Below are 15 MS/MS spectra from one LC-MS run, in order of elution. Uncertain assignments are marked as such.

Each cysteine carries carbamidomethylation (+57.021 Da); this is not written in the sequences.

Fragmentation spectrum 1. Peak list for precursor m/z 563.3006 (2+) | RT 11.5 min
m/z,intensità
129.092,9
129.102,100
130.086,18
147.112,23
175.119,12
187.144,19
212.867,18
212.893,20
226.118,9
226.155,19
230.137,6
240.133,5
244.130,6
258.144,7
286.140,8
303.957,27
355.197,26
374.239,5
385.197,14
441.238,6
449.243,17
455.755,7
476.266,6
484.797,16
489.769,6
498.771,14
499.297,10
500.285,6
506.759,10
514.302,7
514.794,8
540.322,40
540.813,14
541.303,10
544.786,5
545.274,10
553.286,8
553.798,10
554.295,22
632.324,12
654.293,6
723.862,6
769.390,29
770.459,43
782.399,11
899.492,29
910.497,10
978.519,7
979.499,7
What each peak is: none made
Proposed peptides: unknown
Precursor neutral mass: 1124.587 Da

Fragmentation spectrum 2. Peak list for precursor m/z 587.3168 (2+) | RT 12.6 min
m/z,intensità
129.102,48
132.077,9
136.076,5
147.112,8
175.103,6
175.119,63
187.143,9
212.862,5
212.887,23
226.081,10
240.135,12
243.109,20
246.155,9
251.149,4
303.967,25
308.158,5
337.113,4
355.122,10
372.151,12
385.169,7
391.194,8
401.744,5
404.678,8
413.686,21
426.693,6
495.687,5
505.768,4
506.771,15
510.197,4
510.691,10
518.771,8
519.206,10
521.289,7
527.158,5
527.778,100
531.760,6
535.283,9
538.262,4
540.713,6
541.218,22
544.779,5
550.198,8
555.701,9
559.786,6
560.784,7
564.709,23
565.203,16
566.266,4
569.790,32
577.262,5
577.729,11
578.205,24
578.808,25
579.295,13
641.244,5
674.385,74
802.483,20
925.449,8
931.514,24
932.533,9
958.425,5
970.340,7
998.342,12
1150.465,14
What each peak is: 175.12 y1+ +R, 674.39 y6+, 802.48 y7+ +K, 401.74 y7++, 931.51 y8+ +E, 243.11 b2+ +NQ, 372.15 b3+ +E, 521.29 y9-H2O++, 226.08 b2-NH3+, 355.12 b3-NH3+, 579.30 b5-H2O+, 578.81 prec-NH3++
Proposed peptides: {"NQEKPSTLTR": "fair"}
Precursor neutral mass: 1172.619 Da

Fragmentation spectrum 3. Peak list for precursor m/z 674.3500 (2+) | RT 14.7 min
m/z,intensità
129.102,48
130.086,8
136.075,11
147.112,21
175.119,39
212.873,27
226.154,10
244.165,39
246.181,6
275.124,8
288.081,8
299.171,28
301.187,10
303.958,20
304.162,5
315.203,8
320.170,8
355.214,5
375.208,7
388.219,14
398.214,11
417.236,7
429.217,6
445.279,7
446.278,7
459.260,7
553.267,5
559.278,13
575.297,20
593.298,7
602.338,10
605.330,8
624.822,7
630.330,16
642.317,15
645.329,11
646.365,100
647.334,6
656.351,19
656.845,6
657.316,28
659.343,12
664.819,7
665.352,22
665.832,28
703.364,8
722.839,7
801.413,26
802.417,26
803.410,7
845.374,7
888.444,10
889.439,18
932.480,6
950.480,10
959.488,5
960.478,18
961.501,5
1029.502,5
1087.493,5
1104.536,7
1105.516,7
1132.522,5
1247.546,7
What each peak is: 147.11 y1+ +K, 244.17 y2+ +P, 301.19 y3+ +G, 388.22 y4+ +S, 459.26 y5+ +A, 645.33 y6+ +W, 950.48 y9+ +PAH, 398.21 b4+, 703.36 b7+ +PAH, 889.44 b8+ +W, 960.48 b9+ +A, 1104.54 b11+ +SG, 129.10 y1-H2O+, 130.09 y1-NH3+, 226.15 y2-H2O+, 932.48 y9-H2O+, 1029.50 b10-H2O+, 1087.49 b11-NH3+, 665.35 prec-H2O++, 665.83 prec-NH3++
Proposed peptides: {"SPGRPAHWASGPK": "firm"}
Mass error: +0.8 ppm; Precursor neutral mass: 1346.685 Da; Order not fixed by the main ion series: S1-R4, P5-H7

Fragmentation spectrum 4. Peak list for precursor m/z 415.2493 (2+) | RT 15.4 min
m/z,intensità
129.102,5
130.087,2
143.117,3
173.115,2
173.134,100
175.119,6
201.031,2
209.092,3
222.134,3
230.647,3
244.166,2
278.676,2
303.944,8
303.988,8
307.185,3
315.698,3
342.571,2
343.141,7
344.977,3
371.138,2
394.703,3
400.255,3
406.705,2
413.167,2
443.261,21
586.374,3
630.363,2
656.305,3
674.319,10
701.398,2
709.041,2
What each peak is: none made
Proposed peptides: no confident match
Precursor neutral mass: 828.484 Da

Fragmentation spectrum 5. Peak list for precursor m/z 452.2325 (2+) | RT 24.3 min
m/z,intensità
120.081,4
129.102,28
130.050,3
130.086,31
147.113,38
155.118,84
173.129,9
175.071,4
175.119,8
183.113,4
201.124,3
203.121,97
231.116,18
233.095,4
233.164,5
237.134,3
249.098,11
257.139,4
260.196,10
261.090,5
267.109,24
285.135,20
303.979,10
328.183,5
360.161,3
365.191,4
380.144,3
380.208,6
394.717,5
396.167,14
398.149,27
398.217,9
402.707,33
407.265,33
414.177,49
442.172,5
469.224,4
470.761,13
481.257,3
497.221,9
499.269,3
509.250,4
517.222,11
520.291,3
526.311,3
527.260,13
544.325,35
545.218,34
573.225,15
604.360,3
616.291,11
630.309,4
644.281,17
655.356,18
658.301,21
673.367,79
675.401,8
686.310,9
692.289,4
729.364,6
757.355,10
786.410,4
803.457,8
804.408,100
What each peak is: none made
Proposed peptides: unknown
Precursor neutral mass: 902.450 Da

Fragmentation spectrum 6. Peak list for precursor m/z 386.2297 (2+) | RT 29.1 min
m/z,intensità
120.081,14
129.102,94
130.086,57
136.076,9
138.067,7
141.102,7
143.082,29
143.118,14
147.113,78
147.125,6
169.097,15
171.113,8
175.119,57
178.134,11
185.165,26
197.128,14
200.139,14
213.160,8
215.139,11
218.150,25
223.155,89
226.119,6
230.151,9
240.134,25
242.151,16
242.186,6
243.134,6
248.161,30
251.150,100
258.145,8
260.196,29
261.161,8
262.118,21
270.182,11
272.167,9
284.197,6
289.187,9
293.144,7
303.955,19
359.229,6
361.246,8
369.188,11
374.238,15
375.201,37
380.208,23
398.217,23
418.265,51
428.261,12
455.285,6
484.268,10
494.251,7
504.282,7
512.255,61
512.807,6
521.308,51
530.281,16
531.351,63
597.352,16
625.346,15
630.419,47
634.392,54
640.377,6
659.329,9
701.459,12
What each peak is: 147.11 y1+ +K, 260.20 y2+ +L, 374.24 y3+ +N, 398.22 b4+, 512.26 b5+ +N, 625.35 b6+ +L, 129.10 y1-H2O+, 130.09 y1-NH3+, 242.19 y2-H2O+, 380.21 b4-H2O+, 494.25 b5-H2O+
Proposed peptides: {"GPRSNLK": "speculative"}
Precursor neutral mass: 770.445 Da
Likely co-fragmented peptide: AAVIGLTK, charge 2, m/z 386.75; its peaks: 143.08 b2+, 242.15 b3+, 248.16 y2+, 361.25 y3+, 418.27 y4+, 531.35 y5+, 630.42 y6+, 701.46 y7+

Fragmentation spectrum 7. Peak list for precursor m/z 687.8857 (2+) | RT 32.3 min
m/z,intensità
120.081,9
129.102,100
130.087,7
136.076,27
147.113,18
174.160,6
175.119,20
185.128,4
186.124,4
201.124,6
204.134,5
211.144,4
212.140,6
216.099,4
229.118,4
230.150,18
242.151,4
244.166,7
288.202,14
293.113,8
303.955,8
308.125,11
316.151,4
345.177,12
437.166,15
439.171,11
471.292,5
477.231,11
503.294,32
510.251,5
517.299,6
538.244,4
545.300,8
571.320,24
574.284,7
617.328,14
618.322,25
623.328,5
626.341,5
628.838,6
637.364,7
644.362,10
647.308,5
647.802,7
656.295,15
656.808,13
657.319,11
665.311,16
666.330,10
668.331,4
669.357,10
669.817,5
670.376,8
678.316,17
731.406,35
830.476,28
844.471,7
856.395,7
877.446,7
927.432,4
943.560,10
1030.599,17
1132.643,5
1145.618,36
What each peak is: none made
Proposed peptides: not identified
Precursor neutral mass: 1373.757 Da

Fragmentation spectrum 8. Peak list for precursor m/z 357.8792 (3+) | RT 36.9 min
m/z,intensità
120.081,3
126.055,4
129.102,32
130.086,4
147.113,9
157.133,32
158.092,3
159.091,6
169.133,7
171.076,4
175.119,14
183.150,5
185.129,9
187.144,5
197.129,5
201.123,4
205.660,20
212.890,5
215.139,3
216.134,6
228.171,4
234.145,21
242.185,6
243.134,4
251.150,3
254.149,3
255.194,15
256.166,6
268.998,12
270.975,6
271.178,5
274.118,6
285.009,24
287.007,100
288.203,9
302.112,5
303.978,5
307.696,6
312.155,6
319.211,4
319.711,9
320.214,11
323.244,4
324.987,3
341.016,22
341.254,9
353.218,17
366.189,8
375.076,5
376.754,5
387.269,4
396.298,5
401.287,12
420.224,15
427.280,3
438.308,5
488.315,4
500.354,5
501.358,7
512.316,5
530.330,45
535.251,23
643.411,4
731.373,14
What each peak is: 147.11 y1+ +K, 234.15 y2+ +S, 420.22 y3+ +W, 535.25 y4+ +D, 731.37 y6+ +PV, 366.19 y6++, 242.19 b2+ +IK, 341.25 b3+ +V, 438.31 b4+ +P, 129.10 y1-H2O+, 130.09 y1-NH3+, 216.13 y2-H2O+, 323.24 b3-H2O+, 159.09 W immonium
Proposed peptides: {"IKVPVDWSK": "firm"}
Mass error: +3.1 ppm; Precursor neutral mass: 1070.616 Da; Order not fixed by the main ion series: I1-K2

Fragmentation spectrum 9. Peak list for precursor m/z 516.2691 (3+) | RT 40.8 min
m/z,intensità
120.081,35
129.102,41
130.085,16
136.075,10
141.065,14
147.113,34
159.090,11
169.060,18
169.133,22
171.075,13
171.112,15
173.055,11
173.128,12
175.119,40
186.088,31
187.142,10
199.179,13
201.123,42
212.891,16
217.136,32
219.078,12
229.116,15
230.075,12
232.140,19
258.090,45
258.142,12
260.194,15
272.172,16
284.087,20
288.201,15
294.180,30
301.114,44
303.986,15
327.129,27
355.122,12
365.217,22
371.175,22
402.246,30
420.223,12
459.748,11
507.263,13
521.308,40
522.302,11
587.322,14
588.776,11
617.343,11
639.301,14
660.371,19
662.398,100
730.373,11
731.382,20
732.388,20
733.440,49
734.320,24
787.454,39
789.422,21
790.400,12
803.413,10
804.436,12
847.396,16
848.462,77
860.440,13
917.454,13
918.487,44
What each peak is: none made
Proposed peptides: unknown
Precursor neutral mass: 1545.785 Da

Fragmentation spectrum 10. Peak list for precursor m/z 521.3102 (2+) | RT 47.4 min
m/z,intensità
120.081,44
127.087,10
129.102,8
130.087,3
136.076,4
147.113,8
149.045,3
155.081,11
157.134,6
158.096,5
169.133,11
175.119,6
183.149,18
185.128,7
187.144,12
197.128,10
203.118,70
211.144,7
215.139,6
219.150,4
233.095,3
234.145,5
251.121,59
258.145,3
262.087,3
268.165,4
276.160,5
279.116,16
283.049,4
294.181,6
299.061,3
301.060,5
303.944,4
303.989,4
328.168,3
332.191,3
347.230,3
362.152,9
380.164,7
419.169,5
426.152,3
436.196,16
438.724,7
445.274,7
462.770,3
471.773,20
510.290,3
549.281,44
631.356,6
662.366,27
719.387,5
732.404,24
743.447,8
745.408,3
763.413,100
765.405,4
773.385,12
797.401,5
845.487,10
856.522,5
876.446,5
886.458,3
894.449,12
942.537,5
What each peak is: 147.11 y1+ +K, 332.19 y3+ +QG, 445.27 y4+ +L, 631.36 y5+ +W, 732.40 y6+ +T, 845.49 y7+ +I, 942.54 y8+ +P, 471.77 y8++, 197.13 b2+ +VP, 129.10 y1-H2O+, 130.09 y1-NH3+, 462.77 y8-H2O++, 169.13 a2+
Proposed peptides: {"VPITWLQGK": "good"}
Mass error: +3.8 ppm; Precursor neutral mass: 1040.606 Da; Order not fixed by the main ion series: Q7-G8
Likely co-fragmented peptide: FMTILCTR, charge 2, m/z 521.27; its peaks: 175.12 y1+, 279.12 b2+, 380.16 b3+, 436.20 y3+, 549.28 y4+, 662.37 y5+, 763.41 y6+, 894.45 y7+

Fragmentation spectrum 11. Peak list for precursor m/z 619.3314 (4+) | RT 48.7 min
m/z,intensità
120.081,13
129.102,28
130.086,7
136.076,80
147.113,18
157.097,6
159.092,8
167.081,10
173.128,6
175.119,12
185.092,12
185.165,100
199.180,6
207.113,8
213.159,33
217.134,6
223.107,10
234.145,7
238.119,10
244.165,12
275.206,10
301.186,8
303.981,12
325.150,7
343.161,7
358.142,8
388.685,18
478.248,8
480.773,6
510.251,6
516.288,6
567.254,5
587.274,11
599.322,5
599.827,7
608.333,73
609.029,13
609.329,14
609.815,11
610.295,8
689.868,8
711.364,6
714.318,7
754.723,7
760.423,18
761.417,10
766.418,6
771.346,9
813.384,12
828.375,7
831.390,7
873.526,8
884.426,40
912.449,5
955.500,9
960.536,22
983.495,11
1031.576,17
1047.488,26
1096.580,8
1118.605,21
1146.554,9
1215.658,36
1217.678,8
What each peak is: none made
Proposed peptides: unknown
Precursor neutral mass: 2473.296 Da

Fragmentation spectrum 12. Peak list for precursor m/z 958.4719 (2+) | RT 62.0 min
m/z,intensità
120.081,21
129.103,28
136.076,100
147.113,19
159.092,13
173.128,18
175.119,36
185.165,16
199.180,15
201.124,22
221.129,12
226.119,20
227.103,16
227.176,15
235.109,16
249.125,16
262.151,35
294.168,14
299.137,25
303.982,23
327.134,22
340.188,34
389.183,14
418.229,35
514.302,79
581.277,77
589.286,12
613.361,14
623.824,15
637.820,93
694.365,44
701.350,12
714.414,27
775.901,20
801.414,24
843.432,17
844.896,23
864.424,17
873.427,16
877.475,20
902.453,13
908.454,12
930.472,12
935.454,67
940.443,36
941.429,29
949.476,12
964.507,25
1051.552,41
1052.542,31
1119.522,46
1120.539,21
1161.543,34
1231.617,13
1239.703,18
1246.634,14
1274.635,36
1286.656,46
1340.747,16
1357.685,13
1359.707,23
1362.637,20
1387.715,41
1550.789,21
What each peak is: none made
Proposed peptides: no peptide assigned
Precursor neutral mass: 1914.929 Da

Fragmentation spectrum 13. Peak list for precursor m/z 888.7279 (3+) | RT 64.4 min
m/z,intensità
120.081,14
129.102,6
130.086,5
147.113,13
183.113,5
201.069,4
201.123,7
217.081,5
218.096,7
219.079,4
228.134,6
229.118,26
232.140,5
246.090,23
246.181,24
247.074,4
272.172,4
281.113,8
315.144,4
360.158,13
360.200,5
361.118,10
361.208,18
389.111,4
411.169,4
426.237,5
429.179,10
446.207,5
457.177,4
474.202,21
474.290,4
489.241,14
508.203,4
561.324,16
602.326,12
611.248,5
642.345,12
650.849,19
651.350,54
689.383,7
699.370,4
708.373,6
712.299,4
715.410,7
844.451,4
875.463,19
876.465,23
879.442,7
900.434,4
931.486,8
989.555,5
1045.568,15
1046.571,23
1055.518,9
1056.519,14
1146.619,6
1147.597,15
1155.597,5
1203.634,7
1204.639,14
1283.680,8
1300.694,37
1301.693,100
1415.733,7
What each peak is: 232.14 y2+ +GR, 360.20 y3+ +Q, 489.24 y4+ +E, 602.33 y5+ +I, 715.41 y6+ +L, 844.45 y7+ +E, 931.49 y8+ +S, 217.08 b2+ +SE, 508.20 b5+ +SGF, 120.08 F immonium
Proposed peptides: {"SESGFTDPEGFSFESESELIEQGR": "good"}
Mass error: +4.0 ppm; Precursor neutral mass: 2663.162 Da; Order not fixed by the main ion series: S1-E2, S3-F5, T6-E16, G23-R24
Likely co-fragmented peptide: LDMNPGTGIWQSIDVK, charge 2, m/z 887.45; its peaks: 147.11 y1+, 229.12 b2+, 246.18 y2+, 360.16 b3+, 361.21 y3+, 474.20 b4+, 474.29 y4+, 561.32 y5+, 689.38 y6+, 875.46 y7+, 1045.57 y9+, 1146.62 y10+, 1203.63 y11+, 1300.69 y12+

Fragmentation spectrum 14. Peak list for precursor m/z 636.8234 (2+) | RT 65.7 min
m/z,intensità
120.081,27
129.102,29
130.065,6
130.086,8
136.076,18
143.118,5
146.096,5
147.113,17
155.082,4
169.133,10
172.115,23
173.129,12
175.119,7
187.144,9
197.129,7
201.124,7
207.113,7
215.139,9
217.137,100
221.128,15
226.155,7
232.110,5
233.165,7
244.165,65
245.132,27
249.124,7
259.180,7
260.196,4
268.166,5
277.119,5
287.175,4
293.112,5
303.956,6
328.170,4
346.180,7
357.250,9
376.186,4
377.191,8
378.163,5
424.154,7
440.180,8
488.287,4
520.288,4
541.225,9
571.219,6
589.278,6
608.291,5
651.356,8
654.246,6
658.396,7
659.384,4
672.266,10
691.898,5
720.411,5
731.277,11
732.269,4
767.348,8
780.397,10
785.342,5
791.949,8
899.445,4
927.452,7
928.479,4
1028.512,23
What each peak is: none made
Proposed peptides: no reliable match
Precursor neutral mass: 1271.632 Da

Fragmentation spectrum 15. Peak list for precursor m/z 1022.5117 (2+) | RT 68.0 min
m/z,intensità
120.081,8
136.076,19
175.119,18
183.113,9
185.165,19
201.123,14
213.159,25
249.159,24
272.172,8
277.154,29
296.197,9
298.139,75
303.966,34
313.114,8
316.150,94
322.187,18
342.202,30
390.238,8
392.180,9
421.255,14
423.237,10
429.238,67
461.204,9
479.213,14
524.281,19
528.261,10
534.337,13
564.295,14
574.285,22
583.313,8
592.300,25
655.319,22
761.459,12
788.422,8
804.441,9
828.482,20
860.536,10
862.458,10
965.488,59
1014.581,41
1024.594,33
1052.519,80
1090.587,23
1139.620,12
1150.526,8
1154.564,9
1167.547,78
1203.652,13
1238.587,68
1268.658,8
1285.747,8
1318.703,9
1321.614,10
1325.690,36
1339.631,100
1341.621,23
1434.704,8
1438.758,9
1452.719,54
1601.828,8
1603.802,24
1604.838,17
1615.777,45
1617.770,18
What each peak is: 175.12 y1+ +R, 322.19 y2+ +F, 423.24 y3+ +T, 524.28 y4+ +T, 655.32 y5+ +M, 965.49 y8+ +PNV, 1052.52 y9+ +S, 1167.55 y10+ +D, 1238.59 y11+ +A, 1339.63 y12+ +T, 1452.72 y13+ +L, 1615.78 y14+ +Y, 316.15 b3+ +DSI, 429.24 b4+ +I, 592.30 b5+ +Y, 1150.53 y10-NH3+, 1321.61 y12-H2O+, 1434.70 y13-H2O+, 298.14 b3-H2O+, 574.29 b5-H2O+, 788.42 b7-H2O+, 183.11 SI-H2O internal, 201.12 SI internal, 249.16 IY-CO internal, 277.15 IY internal, 390.24 IIY internal, 120.08 F immonium, 136.08 Y immonium
Proposed peptides: {"DSIIYLTADSPNVMTTFR": "firm"}
Mass error: +5.2 ppm; Precursor neutral mass: 2043.009 Da; Order not fixed by the main ion series: D1-I3, P11-V13

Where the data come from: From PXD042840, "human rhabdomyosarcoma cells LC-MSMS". The sample was sourced from Homo sapiens. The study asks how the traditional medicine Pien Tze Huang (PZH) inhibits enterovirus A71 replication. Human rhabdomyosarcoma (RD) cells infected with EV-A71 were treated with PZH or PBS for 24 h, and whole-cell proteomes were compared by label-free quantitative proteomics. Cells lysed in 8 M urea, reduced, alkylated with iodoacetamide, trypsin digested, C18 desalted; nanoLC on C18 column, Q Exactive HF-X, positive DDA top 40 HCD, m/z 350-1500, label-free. Digestion of the proteins employed trypsin. Fragmentation used: HCD.